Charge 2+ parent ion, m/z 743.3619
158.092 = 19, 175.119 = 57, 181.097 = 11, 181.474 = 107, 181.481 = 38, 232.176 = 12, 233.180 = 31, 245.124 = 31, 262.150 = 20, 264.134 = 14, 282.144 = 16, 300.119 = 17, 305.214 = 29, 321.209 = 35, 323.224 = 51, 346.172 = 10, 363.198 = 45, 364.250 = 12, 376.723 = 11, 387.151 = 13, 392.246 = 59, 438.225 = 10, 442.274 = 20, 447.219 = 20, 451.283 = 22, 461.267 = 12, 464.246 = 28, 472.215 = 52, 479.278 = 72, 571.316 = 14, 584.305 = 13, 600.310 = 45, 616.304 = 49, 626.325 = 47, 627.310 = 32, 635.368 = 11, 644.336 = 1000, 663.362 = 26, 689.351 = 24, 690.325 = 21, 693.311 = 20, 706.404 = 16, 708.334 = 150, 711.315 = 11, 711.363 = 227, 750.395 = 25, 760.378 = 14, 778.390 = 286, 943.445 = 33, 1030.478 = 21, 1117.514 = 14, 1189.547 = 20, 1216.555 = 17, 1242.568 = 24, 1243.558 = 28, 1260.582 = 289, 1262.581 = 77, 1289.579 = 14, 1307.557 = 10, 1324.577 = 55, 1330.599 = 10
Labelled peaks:
- 175.119: y1 +R
- 262.150: y2 +S
- 363.198: y3 +T
- 464.246: y4 +T
- 708.334: y6 +PM[+15.9949]
- 392.246: b1 +[+304.2071]-S
- 479.278: b2 +S
- 663.362: b4 +PS
- 778.390: b5 +D
- 158.092: y1-17
- 245.124: y2-17
- 346.172: y3-17
- 447.219: y4-17
- 644.336: y6-64
- 690.325: y6-18
- 943.445: y9-64
- 1030.478: y10-64
- 461.267: b2-18
- 760.378: b5-18
- 364.250: a1
- 451.283: a2
- 635.368: a4
- 750.395: a5
- 711.363: precursor-64(2+)
- 300.119: internal PSD
- 387.151: internal SPSD
- 305.214: intact tag
Leading candidate: [+304.2071]-SSPSDPM[+15.9949]TTSR
P(correct): 99%
Other candidates: none in contention
PTMs: a TMTpro tag on the N-terminus and oxidation on M7
Monoisotopic mass: 1484.7102 Da
Precursor mass error: -0.6 ppm
Intensity explained: 65%
Precursor neutral mass: 1484.709 Da
Residues the ladder does not order: P3-S4, P6-M7

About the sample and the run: Species listed for the study: Homo sapiens and Mus musculus. The sample: run type: fraction series; material: hippocampus; tmt channels: wild type and Crbn knockout mice (4 each); fraction: 7. Proteolysis: trypsin. Fragmentation was carried out by HCD, with Orbitrap Eclipse as the instrument.